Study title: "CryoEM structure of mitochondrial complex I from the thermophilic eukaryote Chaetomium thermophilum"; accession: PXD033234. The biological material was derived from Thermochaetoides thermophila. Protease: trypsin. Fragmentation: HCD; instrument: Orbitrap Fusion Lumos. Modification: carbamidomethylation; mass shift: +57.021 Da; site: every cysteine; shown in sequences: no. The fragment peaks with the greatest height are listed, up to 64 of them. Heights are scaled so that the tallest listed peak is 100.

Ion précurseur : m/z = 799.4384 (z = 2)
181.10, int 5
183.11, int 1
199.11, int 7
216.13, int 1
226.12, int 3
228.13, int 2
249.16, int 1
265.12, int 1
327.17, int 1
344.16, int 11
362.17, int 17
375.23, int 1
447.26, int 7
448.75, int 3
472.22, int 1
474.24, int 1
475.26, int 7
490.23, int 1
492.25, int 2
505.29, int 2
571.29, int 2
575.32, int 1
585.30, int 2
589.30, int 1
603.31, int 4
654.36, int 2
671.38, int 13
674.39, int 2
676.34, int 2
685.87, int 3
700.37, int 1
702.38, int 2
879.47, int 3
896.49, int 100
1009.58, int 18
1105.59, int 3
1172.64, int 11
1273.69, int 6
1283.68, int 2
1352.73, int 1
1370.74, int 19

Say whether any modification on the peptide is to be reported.
No, none.

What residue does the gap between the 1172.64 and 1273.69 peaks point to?
That is a gap of 101.05, so it matches threonine (T) (residue mass 101.05).

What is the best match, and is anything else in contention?
GAVPTYLPQPQATVR (prob. 99%)

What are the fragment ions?
ion	m/z
y3	375.23
y6	671.38
y8	896.49
y8++	448.75
y9	1009.58
y9++	505.29
y10	1172.64
y11	1273.69
y12	1370.74
y12++	685.87
b3	228.13
b6	589.30
b7	702.38
y6-NH3	654.36
y8-NH3	879.47
y12-H2O	1352.73
b6-H2O	571.29
a7	674.39
internal PT-H2O	181.10
internal PT	199.11
internal PQ	226.12
internal TY	265.12
internal PTY-H2O	344.16
internal PTY	362.17
internal PTYL	475.26
internal PTYLPQ	700.37

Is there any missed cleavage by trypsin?
Missed sites: 0.